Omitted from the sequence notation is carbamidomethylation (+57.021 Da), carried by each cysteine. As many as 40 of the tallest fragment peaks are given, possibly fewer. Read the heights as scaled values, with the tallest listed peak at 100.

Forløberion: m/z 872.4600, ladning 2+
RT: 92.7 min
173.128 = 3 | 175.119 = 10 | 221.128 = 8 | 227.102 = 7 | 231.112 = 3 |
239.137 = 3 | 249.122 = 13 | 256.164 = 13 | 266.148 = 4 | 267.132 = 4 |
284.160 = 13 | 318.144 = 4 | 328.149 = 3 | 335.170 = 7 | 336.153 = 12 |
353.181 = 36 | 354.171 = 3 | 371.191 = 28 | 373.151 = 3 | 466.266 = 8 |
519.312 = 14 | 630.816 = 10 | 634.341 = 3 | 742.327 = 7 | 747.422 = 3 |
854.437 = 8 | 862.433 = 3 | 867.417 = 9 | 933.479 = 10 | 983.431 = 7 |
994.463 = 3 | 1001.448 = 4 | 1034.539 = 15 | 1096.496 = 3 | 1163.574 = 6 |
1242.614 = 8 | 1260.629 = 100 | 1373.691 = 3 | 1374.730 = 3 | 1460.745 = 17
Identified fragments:
519.312	y5
634.341	y6
747.422	y7
933.479	y9
1034.539	y10
1163.574	y11
1260.629	y12
630.816	y12^2+
1460.745	y14
284.160	b2
371.191	b3
1242.614	y12-H2O
266.148	b2-H2O
267.132	b2-NH3
353.181	b3-H2O
466.266	b4-H2O
256.164	a2
227.102	int(PE)
328.149	int(PET)
Ranking:
- (ac)-QLSLPETGELDSATLK [0.90]
Chemical formula: C75H126N18O29
Calculated monoisotopic mass: 1742.8938 Da
Mass error: +6.7 ppm
Observed mass: 1742.905 Da
Order taken from the database: Q1-L2, G8-E9, S12-K16

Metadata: This sample is of Homo sapiens origin. Experimental condition: material: monocyte culture supernatant (secretome); method: SDS-PAGE in-gel digest, nanoLC-MS/MS Q Exactive HCD, label-free. Proteolysis: trypsin. Fragmentation type: HCD.